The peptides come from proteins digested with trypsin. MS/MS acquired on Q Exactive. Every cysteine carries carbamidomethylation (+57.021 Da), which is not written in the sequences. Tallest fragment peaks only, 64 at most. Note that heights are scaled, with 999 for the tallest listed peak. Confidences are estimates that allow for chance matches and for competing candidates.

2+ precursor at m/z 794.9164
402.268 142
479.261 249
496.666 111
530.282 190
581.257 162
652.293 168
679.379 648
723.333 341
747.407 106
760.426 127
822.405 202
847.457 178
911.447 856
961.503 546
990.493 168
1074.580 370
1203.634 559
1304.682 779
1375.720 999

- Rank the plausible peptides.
  NVATEINSTEQVVGK
Match confidence: 99%
Other possibilities: none close

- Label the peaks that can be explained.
  y(4): 402.268
y(7): 760.426
y(8): 847.457
y(9): 961.503
y(10): 1074.580
y(11): 1203.634
y(12): 1304.682
y(13): 1375.720

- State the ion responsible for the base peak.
  The annotation at m/z 1375.720 is y(13), which stands for the last 13 residues (ATEINSTEQVVGK), charge 1+.